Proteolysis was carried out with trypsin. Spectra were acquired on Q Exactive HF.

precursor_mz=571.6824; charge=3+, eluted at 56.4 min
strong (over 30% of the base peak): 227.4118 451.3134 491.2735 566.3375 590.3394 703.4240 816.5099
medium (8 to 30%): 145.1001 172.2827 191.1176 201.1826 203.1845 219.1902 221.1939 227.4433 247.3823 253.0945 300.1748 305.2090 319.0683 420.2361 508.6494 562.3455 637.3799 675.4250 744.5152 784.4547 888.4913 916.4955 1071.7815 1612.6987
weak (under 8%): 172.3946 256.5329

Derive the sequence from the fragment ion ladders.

From precursor m/z 571.6824 and charge 3+, the neutral mass comes to 1712.025 Da.

y ions, from the C-terminus, starting at water plus a proton (19.018):
y1 451.3134: +432.2956 = K(+304.21)
y2 566.3375: +115.0241 = possibly D
y3 637.3799: +71.0424 = A
y4 784.4547: +147.0748 = F
From: last y ion; to: whole peptide (MH+); difference: 928.58 = an unread stretch

b ladder from the N-terminus, baseline proton = 1.007:
b1 420.2361: +419.2288 = D with the terminal +304.21
b2 491.2735: +71.0374 = A
b3 590.3394: +99.0659 = V
b4 703.4240: +113.0846 = L/I
b5 816.5099: +113.0859 = L/I

b 816.5099 plus y 784.4547 differs from the neutral mass plus two protons by 113.08 = L/I

What the steps support is (itraq8)-DAVLLLFA<115.0241>K(itraq8); they leave the rest open. L stands for leucine or isoleucine, which have the same mass.

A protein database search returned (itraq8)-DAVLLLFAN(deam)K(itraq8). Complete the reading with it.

115.0241 Da is N(deam), whose residues add up to 115.027.
Total: 1712.033 Da calculated, 1712.025 Da from the precursor.

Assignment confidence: 99%
Ions assigned: [(305.2090, "cleaved tag"), (420.2361, "b1"), (451.3134, "y1"), (491.2735, "b2"), (562.3455, "y7²⁺"), (566.3375, "y2"), (590.3394, "b3"), (637.3799, "y3"), (675.4250, "a4"), (703.4240, "b4"), (784.4547, "y4"), (816.5099, "b5")]